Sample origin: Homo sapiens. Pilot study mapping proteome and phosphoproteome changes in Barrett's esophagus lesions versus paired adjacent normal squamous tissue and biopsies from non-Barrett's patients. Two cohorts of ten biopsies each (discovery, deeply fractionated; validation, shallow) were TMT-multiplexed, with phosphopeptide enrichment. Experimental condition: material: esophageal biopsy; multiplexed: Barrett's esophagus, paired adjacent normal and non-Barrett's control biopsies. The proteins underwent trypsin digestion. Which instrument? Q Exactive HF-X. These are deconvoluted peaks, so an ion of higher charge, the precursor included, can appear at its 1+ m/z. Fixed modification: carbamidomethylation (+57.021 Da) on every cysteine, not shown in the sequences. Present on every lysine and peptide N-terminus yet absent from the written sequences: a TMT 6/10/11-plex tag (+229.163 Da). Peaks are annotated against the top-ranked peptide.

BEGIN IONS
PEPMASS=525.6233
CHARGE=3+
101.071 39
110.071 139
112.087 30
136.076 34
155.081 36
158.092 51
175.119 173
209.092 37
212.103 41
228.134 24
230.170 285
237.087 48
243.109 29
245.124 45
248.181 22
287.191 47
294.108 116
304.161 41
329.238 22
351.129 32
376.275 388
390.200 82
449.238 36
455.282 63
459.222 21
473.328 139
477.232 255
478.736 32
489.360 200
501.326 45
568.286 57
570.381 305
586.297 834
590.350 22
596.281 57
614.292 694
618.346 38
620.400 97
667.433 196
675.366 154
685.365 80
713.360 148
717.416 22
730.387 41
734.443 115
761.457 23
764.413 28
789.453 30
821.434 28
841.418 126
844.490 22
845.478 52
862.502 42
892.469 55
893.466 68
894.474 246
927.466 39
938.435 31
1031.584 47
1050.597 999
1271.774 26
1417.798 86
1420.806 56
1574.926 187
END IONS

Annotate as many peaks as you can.
y1 +K	376.275
y2 +I	489.360
y3 +M	620.400
y4 +N	734.443
y5 +Q	862.502
b1 +C	390.200
b2 +S	477.232
b3 +H	614.292
b4 +V	713.360
b5 +Q	841.418
y4-NH3	717.416
y5-NH3	845.478
b2-H2O	459.222
b3-H2O	596.281
b6-NH3	938.435
a2	449.238
a3	586.297
a4	685.365
internal-VQ	228.134
internal-QN	243.109
imm(Q)	101.071
imm(H)	110.071
intact tag	230.170

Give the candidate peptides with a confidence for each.
CSHVQNMIK
How sure: 0.99

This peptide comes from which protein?
Large ribosomal subunit protein uL6 (RPL9, P32969), residues 74 to 82.

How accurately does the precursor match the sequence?
The m/z calculates to 525.6231, so the error is +0.4 ppm.